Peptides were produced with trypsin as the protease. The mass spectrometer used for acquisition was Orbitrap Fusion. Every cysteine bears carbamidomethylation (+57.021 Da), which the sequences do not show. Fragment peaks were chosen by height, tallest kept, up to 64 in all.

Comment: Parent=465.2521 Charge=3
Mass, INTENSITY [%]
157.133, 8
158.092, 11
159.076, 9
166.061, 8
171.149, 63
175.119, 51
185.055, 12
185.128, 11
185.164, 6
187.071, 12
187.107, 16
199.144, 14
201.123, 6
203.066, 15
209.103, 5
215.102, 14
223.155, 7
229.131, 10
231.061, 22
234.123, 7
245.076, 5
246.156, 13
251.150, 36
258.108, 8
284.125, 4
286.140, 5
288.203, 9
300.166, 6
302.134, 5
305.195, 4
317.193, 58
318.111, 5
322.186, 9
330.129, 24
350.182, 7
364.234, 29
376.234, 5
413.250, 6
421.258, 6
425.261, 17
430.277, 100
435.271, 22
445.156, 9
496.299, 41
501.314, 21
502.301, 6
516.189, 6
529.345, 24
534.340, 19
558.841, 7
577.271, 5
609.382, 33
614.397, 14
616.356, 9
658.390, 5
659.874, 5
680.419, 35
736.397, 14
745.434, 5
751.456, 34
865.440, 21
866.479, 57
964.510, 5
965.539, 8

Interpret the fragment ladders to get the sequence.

The precursor sits at m/z 465.2521 with charge 3+, so the neutral mass is 1392.734 Da.

y series, C-terminal residue first, counted from water plus a proton (19.018):
y1 175.119: +156.101 = R
y2 288.203: +113.084 = L/I
y3 425.261: +137.058 = H
y4 496.299: +71.038 = A
y5 609.382: +113.083 = L/I
y6 680.419: +71.037 = A
y7 751.456: +71.037 = A
y8 866.479: +115.023 = D
Gap between the last y ion and the whole peptide (MH+): 527.26 = a gap (residues unknown)

From these steps alone: <gap 527.26>DAALAHLR. Each L may be isoleucine.

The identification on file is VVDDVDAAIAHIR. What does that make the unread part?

- VVDDV: calculated 527.259, observed 527.26
Its calculated mass is 1392.736 Da, and the precursor gives 1392.734.

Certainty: high
Fragment assignments:
m/z 158.09: y1-NH3+
m/z 171.15: a2+
m/z 175.12: y1+
m/z 199.14: b2+
m/z 258.11: internal-DAA
m/z 286.14: internal-VDA
m/z 288.20: y2+
m/z 305.20: y5++
m/z 322.19: internal-IAH
m/z 330.13: internal-VDD
m/z 376.23: y7++
m/z 425.26: y3+
m/z 445.16: internal-DDVD
m/z 496.30: y4+
m/z 609.38: y5+
m/z 680.42: y6+
m/z 751.46: y7+
m/z 866.48: y8+
Probably co-isolated: IHLAVSDEVLAAR (3+, m/z 465.26): y2+ 246.16, b2+ 251.15, y3+ 317.19, b3+ 364.23, y4+ 430.28, b4+ 435.27, y5+ 529.35, b5+ 534.34, y6+ 658.39, b7+ 736.40, b8+ 865.44, b9+ 964.51